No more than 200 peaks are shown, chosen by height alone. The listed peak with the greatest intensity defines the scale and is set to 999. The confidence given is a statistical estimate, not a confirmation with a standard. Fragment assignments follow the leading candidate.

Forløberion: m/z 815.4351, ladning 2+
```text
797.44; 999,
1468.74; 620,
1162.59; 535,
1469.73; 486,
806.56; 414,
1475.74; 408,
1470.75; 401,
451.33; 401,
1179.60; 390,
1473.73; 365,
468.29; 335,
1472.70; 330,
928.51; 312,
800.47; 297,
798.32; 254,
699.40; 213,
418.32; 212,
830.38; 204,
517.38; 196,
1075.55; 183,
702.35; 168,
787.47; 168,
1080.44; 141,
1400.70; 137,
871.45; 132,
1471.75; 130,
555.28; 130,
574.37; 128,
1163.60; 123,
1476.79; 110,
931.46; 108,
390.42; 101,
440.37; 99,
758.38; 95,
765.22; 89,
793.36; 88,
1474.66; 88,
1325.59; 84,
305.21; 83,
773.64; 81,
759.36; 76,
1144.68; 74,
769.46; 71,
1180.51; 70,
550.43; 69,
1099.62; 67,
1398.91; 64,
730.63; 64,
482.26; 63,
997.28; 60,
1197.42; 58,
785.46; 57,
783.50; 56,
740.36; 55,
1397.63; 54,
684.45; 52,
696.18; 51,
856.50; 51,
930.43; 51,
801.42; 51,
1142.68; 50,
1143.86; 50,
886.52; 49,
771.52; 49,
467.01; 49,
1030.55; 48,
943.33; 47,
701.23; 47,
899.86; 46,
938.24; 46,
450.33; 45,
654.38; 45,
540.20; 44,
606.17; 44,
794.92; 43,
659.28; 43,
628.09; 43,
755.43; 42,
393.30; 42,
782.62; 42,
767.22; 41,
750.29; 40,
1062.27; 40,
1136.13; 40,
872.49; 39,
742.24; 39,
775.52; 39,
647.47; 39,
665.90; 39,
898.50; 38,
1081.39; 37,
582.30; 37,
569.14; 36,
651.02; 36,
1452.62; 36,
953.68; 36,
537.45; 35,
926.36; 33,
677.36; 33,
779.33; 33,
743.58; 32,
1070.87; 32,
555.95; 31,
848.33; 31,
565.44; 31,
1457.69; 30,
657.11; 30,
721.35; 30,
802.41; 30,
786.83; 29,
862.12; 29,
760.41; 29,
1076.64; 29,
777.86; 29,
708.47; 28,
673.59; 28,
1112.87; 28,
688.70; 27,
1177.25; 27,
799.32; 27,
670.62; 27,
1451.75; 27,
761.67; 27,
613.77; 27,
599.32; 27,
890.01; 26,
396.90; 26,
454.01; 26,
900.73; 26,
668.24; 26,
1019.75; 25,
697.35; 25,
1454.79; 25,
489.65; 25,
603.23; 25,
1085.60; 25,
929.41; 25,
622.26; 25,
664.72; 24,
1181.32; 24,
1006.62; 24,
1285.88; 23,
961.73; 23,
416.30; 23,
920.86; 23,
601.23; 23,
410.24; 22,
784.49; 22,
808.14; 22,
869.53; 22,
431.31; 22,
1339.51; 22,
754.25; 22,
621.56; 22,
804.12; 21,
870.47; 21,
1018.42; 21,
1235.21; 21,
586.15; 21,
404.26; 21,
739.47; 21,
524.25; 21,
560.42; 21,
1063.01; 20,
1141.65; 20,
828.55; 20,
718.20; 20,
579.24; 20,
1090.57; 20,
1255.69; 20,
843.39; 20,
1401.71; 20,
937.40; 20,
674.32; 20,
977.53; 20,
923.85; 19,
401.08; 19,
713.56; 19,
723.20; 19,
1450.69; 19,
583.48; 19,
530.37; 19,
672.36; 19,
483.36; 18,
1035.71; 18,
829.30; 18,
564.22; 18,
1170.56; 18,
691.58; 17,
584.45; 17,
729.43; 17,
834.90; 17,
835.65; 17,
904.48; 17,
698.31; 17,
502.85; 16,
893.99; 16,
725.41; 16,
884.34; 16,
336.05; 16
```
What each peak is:
* 440.37 = a1
* 451.33 = y1
* 468.29 = b1
* 550.43 = y2
* 555.28 = b2
* 684.45 = b3-H2O
* 699.40 = y3
* 702.35 = b3
* 800.47 = y4
* 801.42 = y4 isotope
* 806.56 = prec-H2O 2+
* 830.38 = b5
* 871.45 = y5
* 872.49 = y5 isotope
* 928.51 = y6
* 929.41 = y6 isotope
* 931.46 = b6
* 1075.55 = y7
* 1076.64 = y7 isotope
* 1080.44 = b7
* 1081.39 = b7 isotope
* 1162.59 = y8
* 1163.60 = y8 isotope
* 1179.60 = b8
* 1180.51 = b8 isotope
Likeliest peptide: [TMTpro]-YSFGATC[Methylthio]VK[TMTpro]
Posterior probability: 0.99
Other possibilities: none
Chemical formula: C61[13C]14H118N12[15N]4O19S2; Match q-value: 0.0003; Precursor neutral mass: 1628.856 Da

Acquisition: Sample from Homo sapiens. The sample: strain: neuroblastoma cell line expressing inducible ALK-BirA*; material: cells; extract: streptavidin pull-down of biotinylated proteins. Digestion was done with trypsin. Precursors were fragmented using CID; instrument: Orbitrap Fusion Lumos. Fragment m/z values are accurate only to about 0.5.